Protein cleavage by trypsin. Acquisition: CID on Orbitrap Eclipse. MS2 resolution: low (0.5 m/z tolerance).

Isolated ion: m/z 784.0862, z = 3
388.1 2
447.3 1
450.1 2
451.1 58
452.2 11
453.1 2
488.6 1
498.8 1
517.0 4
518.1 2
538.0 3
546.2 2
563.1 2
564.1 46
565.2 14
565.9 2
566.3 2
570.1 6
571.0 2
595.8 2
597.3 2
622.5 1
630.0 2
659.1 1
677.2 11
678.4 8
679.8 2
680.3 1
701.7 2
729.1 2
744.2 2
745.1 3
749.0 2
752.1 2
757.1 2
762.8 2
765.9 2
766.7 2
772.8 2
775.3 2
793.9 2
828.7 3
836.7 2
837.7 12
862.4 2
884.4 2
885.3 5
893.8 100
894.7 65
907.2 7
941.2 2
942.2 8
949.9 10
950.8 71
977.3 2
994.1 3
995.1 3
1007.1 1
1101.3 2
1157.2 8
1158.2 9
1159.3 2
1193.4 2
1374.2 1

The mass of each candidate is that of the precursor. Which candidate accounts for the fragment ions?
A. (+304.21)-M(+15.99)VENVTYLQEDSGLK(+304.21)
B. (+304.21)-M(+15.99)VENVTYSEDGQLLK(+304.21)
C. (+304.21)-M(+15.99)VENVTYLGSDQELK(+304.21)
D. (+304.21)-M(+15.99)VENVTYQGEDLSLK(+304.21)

B ((+304.21)-M(+15.99)VENVTYSEDGQLLK(+304.21)). b and y ions matched: 13 for A, 15 for B, 13 for C and 13 for D.

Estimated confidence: high
Peak annotations: y1 = 451.1; y2 = 564.1; y2 iso1 = 565.2; b7-H2O^2 = 570.1; y3 = 677.2; b12^2 = 837.7; y5 = 862.4; b13^2 = 893.8; y14^2 = 949.9; b14^2 = 950.8; b6 = 994.1; b7 = 1157.2